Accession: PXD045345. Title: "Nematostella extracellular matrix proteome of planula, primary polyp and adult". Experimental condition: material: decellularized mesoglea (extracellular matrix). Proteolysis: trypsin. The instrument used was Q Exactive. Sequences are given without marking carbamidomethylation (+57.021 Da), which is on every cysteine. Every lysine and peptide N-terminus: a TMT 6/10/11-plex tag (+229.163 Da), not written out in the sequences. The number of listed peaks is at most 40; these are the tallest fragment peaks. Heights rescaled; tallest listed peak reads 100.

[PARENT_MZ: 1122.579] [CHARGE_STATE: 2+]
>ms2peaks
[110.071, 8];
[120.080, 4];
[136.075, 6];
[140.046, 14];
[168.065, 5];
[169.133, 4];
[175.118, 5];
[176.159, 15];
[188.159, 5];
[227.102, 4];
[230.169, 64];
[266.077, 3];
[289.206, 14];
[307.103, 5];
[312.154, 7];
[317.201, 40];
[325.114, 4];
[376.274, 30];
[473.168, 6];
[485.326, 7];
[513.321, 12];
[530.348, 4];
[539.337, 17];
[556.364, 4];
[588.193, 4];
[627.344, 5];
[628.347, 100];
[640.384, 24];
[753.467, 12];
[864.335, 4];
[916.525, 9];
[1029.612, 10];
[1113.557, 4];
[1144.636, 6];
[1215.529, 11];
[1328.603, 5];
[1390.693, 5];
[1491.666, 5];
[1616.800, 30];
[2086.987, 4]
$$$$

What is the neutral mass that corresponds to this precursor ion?
2243.143 Da; that is (m/z − 1.00728) times 2.

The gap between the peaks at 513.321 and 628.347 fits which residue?
The separation is 115.026, consistent with aspartate (D) at residue mass 115.027.

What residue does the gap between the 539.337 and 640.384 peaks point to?
That is a gap of 101.047, so it matches threonine (T) (residue mass 101.048).

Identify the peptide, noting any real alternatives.
SPVDPEMDDLYITYK [confident, 99%]

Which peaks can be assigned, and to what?
376.274 [y1+], 539.337 [y2+], 640.384 [y3+], 753.467 [y4+], 916.525 [y5+], 1029.612 [y6+], 1144.636 [y7+], 1390.693 [y9+], 1616.800 [y11+], 317.201 [b1+], 513.321 [b3+], 628.347 [b4+], 1215.529 [b9+], 1491.666 [b11+], 289.206 [a1+], 485.326 [a3+], 227.102 [internal PE], 312.154 [internal PVD], 473.168 [internal DPEM], 588.193 [internal PEMDD], 136.075 [immonium Y], 230.169 [cleaved tag]

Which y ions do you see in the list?
y1, y2, y3, y4, y5, y6, y7, y9 and y11.

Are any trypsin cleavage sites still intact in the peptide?
It has none.

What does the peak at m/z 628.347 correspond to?
The annotation at m/z 628.347 is b4+, which stands for the first 4 residues (SPVD), charge 1+.